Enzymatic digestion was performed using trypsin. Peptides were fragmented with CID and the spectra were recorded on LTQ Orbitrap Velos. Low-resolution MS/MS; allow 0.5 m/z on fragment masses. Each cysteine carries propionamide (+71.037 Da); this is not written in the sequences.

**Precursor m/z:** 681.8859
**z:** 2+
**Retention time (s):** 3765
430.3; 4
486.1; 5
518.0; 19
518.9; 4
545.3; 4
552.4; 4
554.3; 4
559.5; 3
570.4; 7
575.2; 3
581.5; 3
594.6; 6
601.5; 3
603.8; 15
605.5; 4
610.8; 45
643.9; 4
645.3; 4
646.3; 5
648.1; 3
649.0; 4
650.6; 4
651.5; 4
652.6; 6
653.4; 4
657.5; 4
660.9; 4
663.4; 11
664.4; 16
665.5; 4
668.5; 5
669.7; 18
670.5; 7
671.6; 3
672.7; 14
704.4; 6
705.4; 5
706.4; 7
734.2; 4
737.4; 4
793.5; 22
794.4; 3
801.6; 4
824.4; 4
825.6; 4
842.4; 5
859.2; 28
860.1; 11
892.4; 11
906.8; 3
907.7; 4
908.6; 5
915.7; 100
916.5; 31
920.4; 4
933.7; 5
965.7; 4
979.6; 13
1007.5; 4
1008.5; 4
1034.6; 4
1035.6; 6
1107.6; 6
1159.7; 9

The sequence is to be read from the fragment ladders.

The precursor sits at m/z 681.8859 with charge 2+, so the neutral mass is 1361.757 Da.

Start at 19.018 (water plus a proton) and follow the y series from the C-terminus:
y(n) 430.3: +411.3 = unidentified residues
y(n) 559.5: +129.2 = E
y(n) 706.4: +146.9 = F
y(n) 793.5: +87.1 = S
y(n) 892.4: +98.9 = V
y(n) 979.6: +87.2 = S
y(n) 1107.6: +128.0 = K/Q
Whole peptide (MH+) minus the last y ion: 255.2 = a mass that would fit R + V

b ions: N-terminus first, starting mass one proton (1.007):
b(n) 570.4: +569.4 = unidentified residues
b(n) 657.5: +87.1 = S
b(n) 1159.7: +502.2 = unidentified residues
MH+ - H2O - last b ion: 185.1 = a mass that would fit A + N, or G + K/Q

b 1159.7 plus y 430.3 differs from the neutral mass plus two protons by 226.2 = a mass that would fit E + P, or L/I + L/I

So far the sequence reads [255.2 Da](K/Q)SVSFE[226.2 Da][185.1 Da], with masses in place of the unread parts.

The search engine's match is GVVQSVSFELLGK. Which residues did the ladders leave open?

- GVV: calculated 255.158, observed 255.2
- LL: calculated 226.168, observed 226.2
- GK: calculated 185.116, observed 185.1
The whole peptide comes to 1361.755 Da, against 1361.757 measured.

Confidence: very high, 99%
Interpreted peaks:
* 430.3 = y4
* 559.5 = y5
* 570.4 = b6
* 603.8 = y11^2
* 657.5 = b7
* 672.7 = prec-18^2
* 706.4 = y6
* 793.5 = y7
* 794.4 = y7+i
* 892.4 = y8
* 979.6 = y9
* 1107.6 = y10
* 1159.7 = b11